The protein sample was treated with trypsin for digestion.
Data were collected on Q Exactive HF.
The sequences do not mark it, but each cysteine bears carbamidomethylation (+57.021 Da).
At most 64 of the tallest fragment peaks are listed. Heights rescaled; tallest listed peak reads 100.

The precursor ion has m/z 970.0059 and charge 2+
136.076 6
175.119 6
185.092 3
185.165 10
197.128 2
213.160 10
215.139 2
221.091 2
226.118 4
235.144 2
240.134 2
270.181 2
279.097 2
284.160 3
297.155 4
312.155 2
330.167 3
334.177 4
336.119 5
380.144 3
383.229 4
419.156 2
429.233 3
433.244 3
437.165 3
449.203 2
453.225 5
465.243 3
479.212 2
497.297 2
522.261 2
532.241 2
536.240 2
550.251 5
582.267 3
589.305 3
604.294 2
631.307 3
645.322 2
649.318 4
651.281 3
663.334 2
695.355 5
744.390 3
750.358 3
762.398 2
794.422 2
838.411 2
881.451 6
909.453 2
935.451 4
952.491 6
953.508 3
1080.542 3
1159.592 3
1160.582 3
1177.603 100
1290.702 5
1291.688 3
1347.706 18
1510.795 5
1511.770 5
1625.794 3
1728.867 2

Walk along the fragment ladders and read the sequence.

Taking the precursor at m/z 970.0059 with its charge of 2+, we get a neutral mass of 1937.997 Da.

Series: y; read from: C-terminus; start: water plus a proton (19.018):
y1 175.119: +156.101 = R
y3 453.225: +278.106 = a gap that may be D + Y, or F + M (this step gives no order)
y4 582.267: +129.042 = E
y5 695.355: +113.088 = L/I
y6 794.422: +99.067 = V
y7 881.451: +87.029 = S
y8 952.491: +71.040 = A
y9 1080.542: +128.051 = Q
y10 1177.603: +97.061 = P
y11 1290.702: +113.099 = L/I
y12 1347.706: +57.004 = G
y14 1625.794: +278.088 = a gap that may be D + Y, or M + M(+15.99) (this step gives no order)
What remains between the final y ion and the whole peptide (MH+)? 313.21 = a gap, not read here

From the N-terminus, the b series, with one proton (1.007) as its origin:
b2 213.160: +212.153 = a gap that may be L/I + V (this step gives no order)
b4 429.233: +216.073 = a gap that may be D + T, or E + S (this step gives no order)
b6 649.318: +220.085 = a gap that may be G + Y (this step gives no order)
b7 762.398: +113.080 = L/I

b 213.160 plus y 1625.794 differs from the neutral mass plus two protons by 101.06 = T
b 429.233 plus y 1625.794 differs from the neutral mass plus two protons by 115.02 = D
b 429.233 plus y 1347.706 differs from the neutral mass plus two protons by 163.07 = Y

That gives <gap 212.153>TDYGLPQASVLE<gap 278.106>R; these steps do not settle the rest. Any L could be I.

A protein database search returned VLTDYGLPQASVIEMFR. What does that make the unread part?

212.153: VL, 212.152 by calculation
278.106: MF, 278.109 by calculation
The peptide's calculated mass is 1937.992 Da.

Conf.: secure
Fragment ions: 1177.603 is y10+, 1347.706 is y12+, 185.165 is a2+, 213.160 is b2+, 952.491 is y8+, 175.119 is y1+, 136.076 is immonium Y, 881.451 is y7+, 1290.702 is y11+, 453.225 is y3+, 336.119 is internal DYG, 695.355 is y5+, 226.118 is internal PQ, 297.155 is internal PQA, 334.177 is internal YGL, 649.318 is b6+, 631.307 is b6-H2O+, 1160.582 is y10-NH3+, 582.267 is y4+, 437.165 is internal TDYG, 330.167 is internal LTD, 429.233 is b4+, 380.144 is internal TDY, 744.390 is b7-H2O+, 589.305 is y10++, 1625.794 is y14+, 1159.592 is y10-H2O+, 1080.542 is y9+, 215.139 is internal LT, 449.203 is internal DYGL, 197.128 is internal LT-H2O, 312.155 is internal LTD-H2O, 221.091 is internal YG, 279.097 is internal DY, 794.422 is y6+, 762.398 is b7+